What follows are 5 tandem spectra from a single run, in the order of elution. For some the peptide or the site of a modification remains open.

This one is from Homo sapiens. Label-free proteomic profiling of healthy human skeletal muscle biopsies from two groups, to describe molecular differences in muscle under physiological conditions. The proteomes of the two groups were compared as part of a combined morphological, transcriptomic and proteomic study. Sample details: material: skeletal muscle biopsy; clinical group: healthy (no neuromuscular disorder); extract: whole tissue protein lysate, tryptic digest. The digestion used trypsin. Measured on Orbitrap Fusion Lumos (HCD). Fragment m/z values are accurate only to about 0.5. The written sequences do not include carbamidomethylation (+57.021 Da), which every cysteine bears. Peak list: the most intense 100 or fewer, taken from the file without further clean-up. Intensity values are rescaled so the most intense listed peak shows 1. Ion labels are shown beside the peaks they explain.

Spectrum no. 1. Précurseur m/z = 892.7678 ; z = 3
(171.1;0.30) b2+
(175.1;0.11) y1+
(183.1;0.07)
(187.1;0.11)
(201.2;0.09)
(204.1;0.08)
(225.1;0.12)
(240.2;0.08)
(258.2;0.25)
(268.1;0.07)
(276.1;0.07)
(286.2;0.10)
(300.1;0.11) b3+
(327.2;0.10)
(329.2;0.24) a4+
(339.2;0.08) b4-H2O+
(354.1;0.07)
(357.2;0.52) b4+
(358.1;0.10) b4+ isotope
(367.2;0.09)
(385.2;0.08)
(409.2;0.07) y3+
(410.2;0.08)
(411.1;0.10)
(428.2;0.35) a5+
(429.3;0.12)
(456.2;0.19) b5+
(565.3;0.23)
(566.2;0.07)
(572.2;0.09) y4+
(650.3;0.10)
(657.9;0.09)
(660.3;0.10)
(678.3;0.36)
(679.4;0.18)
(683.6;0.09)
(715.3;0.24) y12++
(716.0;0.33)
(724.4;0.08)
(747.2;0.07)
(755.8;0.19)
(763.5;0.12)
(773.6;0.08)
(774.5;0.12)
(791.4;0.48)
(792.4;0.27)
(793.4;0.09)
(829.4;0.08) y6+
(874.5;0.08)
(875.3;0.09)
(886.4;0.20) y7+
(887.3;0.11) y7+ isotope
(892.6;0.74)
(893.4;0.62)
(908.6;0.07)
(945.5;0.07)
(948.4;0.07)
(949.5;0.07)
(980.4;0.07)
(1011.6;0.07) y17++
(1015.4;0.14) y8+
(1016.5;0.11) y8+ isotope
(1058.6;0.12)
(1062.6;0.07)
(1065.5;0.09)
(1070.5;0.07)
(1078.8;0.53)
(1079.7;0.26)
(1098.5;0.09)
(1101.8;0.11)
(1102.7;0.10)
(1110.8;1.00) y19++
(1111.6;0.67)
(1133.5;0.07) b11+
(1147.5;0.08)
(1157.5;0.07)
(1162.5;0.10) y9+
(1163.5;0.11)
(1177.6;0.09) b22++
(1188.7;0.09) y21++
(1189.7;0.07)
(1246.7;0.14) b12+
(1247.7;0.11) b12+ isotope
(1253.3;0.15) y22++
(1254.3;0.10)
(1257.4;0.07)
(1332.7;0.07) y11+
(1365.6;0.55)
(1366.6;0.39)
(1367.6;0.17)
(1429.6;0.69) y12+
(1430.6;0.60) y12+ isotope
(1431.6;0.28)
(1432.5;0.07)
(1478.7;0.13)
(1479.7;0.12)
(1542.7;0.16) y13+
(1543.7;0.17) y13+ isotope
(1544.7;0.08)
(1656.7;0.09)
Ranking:
#1 VAEGVPTTQHLLPGLM(ox)EGQEYSFR as its M+1 isotope 0.60
#2 VAEGVPTTQ(deam)HLLPGLM(ox)EGQEYSFR 0.15
Observed mass: 2675.282 Da (M+1 peak)

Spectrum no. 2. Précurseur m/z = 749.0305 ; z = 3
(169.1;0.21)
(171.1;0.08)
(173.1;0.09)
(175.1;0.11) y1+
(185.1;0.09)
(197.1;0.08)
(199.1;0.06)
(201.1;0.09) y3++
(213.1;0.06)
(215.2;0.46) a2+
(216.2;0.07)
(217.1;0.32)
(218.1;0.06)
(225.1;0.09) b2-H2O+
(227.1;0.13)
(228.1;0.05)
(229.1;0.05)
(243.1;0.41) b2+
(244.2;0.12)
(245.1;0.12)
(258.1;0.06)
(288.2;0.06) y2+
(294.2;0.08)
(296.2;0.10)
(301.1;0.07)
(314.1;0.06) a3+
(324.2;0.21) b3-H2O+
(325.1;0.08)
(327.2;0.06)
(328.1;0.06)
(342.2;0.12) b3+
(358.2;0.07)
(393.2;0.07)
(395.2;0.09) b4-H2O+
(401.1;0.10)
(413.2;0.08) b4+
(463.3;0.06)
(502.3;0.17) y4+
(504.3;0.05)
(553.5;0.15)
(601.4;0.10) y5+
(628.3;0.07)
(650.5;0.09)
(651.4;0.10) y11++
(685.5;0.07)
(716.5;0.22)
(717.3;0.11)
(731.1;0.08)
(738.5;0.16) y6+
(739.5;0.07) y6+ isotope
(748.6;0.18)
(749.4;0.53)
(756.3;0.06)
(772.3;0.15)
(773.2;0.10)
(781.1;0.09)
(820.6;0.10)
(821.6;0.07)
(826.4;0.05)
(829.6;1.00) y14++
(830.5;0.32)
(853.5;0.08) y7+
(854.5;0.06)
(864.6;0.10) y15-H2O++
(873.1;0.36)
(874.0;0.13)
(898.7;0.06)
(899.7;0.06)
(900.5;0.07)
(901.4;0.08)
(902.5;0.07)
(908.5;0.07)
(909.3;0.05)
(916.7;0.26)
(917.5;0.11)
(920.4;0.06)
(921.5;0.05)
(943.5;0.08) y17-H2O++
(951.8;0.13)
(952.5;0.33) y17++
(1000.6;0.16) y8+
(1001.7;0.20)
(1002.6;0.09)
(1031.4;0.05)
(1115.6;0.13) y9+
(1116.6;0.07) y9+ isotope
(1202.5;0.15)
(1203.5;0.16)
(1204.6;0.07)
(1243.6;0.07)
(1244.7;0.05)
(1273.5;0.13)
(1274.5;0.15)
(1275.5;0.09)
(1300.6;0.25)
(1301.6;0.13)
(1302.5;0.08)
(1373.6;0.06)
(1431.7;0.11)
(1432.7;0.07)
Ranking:
#1 ELVASSPEMGQ(deam)DFDHVTLLR 0.50
#2 ELVASSPEMGQDFDHVTLLR as its M+1 isotope 0.25
Observed mass: 2244.070 Da

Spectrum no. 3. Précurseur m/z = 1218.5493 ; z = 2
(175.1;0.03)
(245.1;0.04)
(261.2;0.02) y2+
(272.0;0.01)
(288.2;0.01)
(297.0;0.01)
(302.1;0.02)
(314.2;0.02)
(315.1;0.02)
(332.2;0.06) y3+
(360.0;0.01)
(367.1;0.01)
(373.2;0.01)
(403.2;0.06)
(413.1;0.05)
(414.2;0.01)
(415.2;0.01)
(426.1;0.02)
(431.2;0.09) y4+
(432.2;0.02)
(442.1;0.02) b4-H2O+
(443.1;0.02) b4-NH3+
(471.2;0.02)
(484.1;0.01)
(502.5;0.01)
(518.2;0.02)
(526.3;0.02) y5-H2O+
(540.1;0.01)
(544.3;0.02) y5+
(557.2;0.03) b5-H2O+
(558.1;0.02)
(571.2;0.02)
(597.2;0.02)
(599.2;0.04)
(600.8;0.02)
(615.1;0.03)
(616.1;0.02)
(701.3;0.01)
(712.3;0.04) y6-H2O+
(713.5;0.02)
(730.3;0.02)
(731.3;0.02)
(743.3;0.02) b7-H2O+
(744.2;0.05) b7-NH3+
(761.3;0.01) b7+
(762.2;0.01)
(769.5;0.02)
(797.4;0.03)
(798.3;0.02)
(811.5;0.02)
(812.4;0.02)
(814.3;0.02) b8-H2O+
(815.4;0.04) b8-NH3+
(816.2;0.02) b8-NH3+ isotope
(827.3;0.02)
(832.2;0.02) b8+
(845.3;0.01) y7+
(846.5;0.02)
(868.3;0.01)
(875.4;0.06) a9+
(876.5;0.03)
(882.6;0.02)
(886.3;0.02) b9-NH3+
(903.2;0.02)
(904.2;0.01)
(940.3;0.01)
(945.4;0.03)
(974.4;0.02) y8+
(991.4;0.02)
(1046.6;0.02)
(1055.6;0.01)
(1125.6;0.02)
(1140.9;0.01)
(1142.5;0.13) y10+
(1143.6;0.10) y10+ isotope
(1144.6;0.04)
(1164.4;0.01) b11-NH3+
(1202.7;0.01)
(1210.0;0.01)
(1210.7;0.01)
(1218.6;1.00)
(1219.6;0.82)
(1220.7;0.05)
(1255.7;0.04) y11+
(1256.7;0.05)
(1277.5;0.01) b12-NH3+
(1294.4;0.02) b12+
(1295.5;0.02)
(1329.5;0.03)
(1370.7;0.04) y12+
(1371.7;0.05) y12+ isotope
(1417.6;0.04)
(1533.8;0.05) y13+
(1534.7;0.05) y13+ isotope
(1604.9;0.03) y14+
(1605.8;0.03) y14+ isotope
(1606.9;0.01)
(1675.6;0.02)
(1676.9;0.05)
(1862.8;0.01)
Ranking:
#1 QSDEN(deam)GEAAYDLPAEDWIVANK 0.98
Formula: C105H154N26O41 | Monoisotopic mass: 2435.0765 Da | Species: Homo sapiens | Observed mass: 2435.084 Da

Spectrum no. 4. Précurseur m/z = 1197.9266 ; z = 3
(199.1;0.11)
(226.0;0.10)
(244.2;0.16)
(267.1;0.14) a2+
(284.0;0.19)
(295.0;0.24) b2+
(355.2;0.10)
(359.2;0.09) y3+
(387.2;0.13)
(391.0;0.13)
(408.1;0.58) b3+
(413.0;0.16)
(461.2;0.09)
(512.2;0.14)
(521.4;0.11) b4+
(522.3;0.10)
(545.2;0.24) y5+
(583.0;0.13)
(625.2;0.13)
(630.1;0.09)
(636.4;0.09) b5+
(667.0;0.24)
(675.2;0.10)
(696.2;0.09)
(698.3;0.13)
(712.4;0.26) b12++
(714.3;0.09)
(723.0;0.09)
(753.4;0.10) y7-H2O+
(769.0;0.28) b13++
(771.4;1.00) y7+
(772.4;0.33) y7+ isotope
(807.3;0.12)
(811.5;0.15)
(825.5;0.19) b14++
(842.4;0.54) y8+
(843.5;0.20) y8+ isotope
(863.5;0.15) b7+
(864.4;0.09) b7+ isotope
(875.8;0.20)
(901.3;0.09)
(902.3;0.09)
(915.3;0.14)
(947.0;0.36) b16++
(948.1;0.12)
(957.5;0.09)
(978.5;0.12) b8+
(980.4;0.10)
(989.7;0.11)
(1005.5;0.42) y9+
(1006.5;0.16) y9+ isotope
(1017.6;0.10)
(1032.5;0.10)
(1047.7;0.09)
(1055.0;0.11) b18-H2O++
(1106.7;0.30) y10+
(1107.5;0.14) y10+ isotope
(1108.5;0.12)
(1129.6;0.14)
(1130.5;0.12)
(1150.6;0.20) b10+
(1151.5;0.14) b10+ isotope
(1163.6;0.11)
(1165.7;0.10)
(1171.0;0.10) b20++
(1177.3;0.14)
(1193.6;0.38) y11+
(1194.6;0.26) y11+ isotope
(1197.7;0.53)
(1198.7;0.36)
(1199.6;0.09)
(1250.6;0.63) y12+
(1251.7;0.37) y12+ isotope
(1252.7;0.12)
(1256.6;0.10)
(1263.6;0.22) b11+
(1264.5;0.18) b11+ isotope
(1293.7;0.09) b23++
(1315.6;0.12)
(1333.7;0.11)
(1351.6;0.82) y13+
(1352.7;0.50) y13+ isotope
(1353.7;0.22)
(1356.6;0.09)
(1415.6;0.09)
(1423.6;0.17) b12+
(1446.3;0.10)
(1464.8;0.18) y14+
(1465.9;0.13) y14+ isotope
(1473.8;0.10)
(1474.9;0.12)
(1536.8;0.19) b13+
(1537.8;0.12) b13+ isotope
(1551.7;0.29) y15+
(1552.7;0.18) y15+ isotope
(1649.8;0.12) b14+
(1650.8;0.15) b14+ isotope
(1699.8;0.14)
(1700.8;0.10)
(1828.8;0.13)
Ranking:
#1 M(ox)FIIDKVDGDICLLNEFSITGSTYAPEGEVLK as its M+1 isotope 0.99
Formula: C160H252N36O53S2 | Monoisotopic mass: 3589.7572 Da | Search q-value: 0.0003 | Species: Homo sapiens | Observed mass: 3590.758 Da (M+1 peak)

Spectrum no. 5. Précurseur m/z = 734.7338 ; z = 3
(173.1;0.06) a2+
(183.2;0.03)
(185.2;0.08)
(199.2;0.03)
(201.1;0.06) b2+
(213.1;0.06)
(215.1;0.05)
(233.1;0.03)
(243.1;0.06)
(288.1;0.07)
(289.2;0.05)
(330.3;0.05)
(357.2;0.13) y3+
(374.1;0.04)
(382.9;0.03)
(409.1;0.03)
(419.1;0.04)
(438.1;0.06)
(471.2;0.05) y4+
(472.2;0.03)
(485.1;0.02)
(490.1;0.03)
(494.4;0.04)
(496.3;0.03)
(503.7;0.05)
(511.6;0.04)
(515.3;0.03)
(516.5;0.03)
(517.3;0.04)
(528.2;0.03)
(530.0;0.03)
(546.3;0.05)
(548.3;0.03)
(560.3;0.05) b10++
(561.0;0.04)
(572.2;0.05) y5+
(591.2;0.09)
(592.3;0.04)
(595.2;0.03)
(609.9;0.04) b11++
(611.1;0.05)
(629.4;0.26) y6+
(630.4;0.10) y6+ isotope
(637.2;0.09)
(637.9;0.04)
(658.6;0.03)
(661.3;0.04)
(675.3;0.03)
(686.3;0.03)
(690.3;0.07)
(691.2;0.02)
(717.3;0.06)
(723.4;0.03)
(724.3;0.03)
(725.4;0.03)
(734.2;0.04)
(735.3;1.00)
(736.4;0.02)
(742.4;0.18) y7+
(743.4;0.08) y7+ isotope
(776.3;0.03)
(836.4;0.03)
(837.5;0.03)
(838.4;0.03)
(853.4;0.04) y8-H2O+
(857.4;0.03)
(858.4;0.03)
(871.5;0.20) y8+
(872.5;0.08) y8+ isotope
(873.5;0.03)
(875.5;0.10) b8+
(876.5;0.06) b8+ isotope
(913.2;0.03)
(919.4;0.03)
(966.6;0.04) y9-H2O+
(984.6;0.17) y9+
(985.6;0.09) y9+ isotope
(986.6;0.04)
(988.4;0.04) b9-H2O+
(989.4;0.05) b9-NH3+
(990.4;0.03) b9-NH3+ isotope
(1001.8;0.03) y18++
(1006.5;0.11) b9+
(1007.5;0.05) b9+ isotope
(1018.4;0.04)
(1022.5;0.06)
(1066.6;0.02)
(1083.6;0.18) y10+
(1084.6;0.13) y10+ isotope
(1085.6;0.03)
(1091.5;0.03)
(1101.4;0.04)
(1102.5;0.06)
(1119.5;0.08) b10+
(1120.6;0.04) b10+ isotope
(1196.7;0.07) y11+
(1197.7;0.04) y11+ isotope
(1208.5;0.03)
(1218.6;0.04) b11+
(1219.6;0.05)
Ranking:
#1 VTFN(deam)GLNQMIVIELGTNPLK 0.80
#2 VTFNGLN(deam)QMIVIELGTNPLK 0.10
#3 VTFNGLNQ(deam)MIVIELGTNPLK 0.05
Species: Homo sapiens | Observed mass: 2201.180 Da